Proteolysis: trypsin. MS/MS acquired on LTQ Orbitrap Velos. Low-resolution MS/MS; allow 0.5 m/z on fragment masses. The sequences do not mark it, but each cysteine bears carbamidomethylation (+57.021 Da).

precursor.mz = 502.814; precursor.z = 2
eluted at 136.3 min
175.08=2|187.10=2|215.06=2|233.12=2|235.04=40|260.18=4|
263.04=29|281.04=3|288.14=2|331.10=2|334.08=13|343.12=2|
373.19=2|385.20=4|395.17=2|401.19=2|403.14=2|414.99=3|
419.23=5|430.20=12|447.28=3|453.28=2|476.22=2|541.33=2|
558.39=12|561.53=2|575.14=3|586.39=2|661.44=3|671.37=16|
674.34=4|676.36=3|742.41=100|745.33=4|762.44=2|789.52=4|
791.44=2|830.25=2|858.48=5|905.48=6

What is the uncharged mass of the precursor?
With 1.00728 as the proton mass, (m/z − 1.00728) × 2 = 1003.613 Da.

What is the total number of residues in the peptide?
Residues: 9.

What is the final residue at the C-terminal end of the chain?
It is lysine (K).

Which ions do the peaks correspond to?
235.04 (a2), 260.18 (y2), 263.04 (b2), 334.08 (b3), 373.19 (y3), 419.23 (a4), 430.20 (y4), 447.28 (b4), 558.39 (y5), 575.14 (b5), 671.37 (y6), 742.41 (y7), 745.33 (b7), 858.48 (b8), 905.48 (y8)

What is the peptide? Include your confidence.
- VYALQGLLK (very high)